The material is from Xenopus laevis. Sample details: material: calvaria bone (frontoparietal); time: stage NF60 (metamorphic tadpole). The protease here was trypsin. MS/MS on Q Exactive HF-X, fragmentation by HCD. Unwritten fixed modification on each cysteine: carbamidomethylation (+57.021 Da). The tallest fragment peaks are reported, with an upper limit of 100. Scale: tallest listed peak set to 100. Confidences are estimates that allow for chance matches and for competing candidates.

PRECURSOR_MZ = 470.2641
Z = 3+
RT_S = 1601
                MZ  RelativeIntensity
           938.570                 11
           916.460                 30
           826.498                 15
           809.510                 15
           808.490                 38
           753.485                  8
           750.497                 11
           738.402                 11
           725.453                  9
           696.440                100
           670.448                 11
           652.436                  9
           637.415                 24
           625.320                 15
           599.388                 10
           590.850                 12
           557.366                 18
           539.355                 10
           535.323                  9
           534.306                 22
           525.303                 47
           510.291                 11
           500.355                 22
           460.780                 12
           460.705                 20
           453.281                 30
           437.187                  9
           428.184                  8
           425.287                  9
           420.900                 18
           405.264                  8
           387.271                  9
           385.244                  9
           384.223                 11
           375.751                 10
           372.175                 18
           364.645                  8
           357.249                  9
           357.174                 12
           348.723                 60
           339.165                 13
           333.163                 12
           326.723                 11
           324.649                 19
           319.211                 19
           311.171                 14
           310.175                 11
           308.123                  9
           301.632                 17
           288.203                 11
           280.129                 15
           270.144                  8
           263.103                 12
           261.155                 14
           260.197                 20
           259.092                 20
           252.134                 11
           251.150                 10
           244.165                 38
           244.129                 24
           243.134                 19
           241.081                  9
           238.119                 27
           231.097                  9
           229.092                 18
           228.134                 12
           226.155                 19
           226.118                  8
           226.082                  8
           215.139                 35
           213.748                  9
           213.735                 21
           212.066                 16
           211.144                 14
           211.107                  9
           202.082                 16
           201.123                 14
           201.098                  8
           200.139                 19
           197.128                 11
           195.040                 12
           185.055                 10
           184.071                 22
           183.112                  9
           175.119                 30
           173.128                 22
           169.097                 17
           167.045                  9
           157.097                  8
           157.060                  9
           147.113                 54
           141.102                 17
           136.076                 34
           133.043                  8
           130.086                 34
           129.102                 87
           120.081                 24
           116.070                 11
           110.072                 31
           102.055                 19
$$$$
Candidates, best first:
1) NNLEEIPKNLPK 99%
Calculated mass: 1407.7722 Da
Cleavages seen: 9 of 11
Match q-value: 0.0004
Source protein: Biglycan (bgn, Q9IB75)
Protein's organism: Xenopus laevis
Order not fixed by the main ion series: K8-N9
Marked peaks: 147.113 (y1); 244.165 (y2); 357.249 (y3); 599.388 (y5); 696.440 (y6); 348.723 (y6 2+); 405.264 (y7 2+); 938.570 (y8); 534.306 (y9 2+); 590.850 (y10 2+); 229.092 (b2); 129.102 (y1-H2O); 130.086 (y1-NH3); 226.155 (y2-H2O); 453.281 (y4-H2O); 460.780 (y8-H2O 2+); 525.303 (y9-H2O 2+); 212.066 (b2-NH3); 201.098 (a2); 339.165 (internal NLE-H2O); 357.174 (internal NLE); 372.175 (internal LEE); 102.055 (imm(E))